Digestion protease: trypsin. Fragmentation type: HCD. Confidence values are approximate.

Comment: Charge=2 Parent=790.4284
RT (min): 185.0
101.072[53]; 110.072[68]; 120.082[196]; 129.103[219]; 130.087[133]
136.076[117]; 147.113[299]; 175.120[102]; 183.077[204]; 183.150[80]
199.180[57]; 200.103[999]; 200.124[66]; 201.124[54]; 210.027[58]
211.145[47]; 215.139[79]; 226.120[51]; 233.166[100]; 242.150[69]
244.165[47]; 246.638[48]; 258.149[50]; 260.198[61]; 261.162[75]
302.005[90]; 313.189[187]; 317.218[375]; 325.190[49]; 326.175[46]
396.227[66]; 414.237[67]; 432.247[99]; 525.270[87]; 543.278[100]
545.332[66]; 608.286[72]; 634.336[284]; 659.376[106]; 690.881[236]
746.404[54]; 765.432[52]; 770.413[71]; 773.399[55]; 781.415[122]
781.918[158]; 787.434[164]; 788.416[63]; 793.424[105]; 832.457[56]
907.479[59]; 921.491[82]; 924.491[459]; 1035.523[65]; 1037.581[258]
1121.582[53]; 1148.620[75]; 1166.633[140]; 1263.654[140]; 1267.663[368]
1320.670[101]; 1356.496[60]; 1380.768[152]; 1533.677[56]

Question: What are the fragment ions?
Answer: 147.113 [y1] | 260.198 [y2] | 317.218 [y3] | 432.247 [y4] | 545.332 [y5] | 659.376 [y6] | 787.434 [y7] | 924.491 [y8] | 1037.581 [y9] | 1166.633 [y10] | 1267.663 [y11] | 634.336 [y11++] | 1380.768 [y12] | 690.881 [y12++] | 200.103 [b2] | 313.189 [b3] | 414.237 [b4] | 543.278 [b5] | 793.424 [b7] | 921.491 [b8] | 1035.523 [b9] | 1148.620 [b10] | 1263.654 [b11] | 1320.670 [b12] | 129.103 [y1-H2O] | 130.087 [y1-NH3] | 770.413 [y7-NH3] | 907.479 [y8-NH3] | 746.404 [y13-NH3++] | 183.077 [b2-NH3] | 396.227 [b4-H2O] | 525.270 [b5-H2O] | 765.432 [a7] | 781.415 [precursor-H2O++] | 781.918 [precursor-NH3++] | 215.139 [int(IT)] | 242.150 [int(QI)] | 101.072 [Q immonium] | 110.072 [H immonium]

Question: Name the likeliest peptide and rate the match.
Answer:
  AQITELHQNLDGLK [secure]

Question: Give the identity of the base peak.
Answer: That peak, m/z 200.103, is b2: the first 2 residues (AQ), charge 1+.

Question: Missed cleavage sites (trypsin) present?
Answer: No, none.